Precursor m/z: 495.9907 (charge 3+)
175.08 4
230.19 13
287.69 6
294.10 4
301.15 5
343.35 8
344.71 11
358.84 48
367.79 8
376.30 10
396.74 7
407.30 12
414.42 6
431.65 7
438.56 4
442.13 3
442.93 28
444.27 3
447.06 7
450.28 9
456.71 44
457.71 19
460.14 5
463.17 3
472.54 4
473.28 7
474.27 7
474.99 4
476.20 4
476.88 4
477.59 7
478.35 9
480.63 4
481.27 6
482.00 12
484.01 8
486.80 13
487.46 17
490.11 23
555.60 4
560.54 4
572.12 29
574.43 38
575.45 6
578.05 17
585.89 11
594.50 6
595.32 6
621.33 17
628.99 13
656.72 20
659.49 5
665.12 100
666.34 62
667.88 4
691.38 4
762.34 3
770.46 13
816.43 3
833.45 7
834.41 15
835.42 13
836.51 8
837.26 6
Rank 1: (tmt)-K(tmt)EPVPTK(tmt)
Est. probability: 95%
Alternatives: n/a
Modifications: a TMT 6/10/11-plex tag on the N-terminus, a TMT 6/10/11-plex tag on K1 and a TMT 6/10/11-plex tag on K7 | Molecular formula: C60[13C]12H123N12[15N]3O17 | Error: -2.2 ppm | Matched intensity: 25% | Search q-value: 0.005 | Source protein: Bromodomain-containing protein 4 (Brd4, Q9ESU6) | Residues: 587-593 | Taxon: Mus musculus | Order taken from the database: P5-T6
Assigned peaks:
175.08 4 [?]
230.19 13 [?]
287.69 6 [?]
294.10 4 [?]
301.15 5 [?]
343.35 8 [?]
344.71 11 [?]
358.84 48 [b2++]
367.79 8 [?]
376.30 10 [y1+]
396.74 7 [?]
407.30 12 [b3++]
414.42 6 [?]
431.65 7 [?]
438.56 4 [?]
442.13 3 [?]
442.93 28 [?]
444.27 3 [?]
447.06 7 [?]
450.28 9 [y6++]
456.71 44 [b4++]
457.71 19 [?]
460.14 5 [?]
463.17 3 [?]
472.54 4 [?]
473.28 7 [?]
474.27 7 [?]
474.99 4 [?]
476.20 4 [?]
476.88 4 [?]
477.59 7 [?]
478.35 9 [?]
480.63 4 [?]
481.27 6 [?]
482.00 12 [?]
484.01 8 [?]
486.80 13 [?]
487.46 17 [?]
490.11 23 [p-H2O+++]
555.60 4 [?]
560.54 4 [?]
572.12 29 [?]
574.43 38 [y3+]
575.45 6 [y3+ isotope]
578.05 17 [?]
585.89 11 [?]
594.50 6 [?]
595.32 6 [?]
621.33 17 [?]
628.99 13 [?]
656.72 20 [?]
659.49 5 [?]
665.12 100 [?]
666.34 62 [?]
667.88 4 [?]
691.38 4 [?]
762.34 3 [?]
770.46 13 [y5+]
816.43 3 [?]
833.45 7 [?]
834.41 15 [?]
835.42 13 [?]
836.51 8 [?]
837.26 6 [?]

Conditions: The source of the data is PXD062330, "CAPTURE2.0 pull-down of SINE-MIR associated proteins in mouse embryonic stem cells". In terms of species, the sample is from Mus musculus. CAPTURE2.0 biotin pull-down eluates digested on S-Trap micro columns, TMTsixplex labelled and pooled; nanoLC on ACQUITY BEH C18 column coupled to Orbitrap Eclipse Tribrid, LC-MS/MS. The peptides result from digestion with trypsin. Instrument: Orbitrap Eclipse, CID. Fragments were measured at unit resolution, so match them within 0.5 m/z.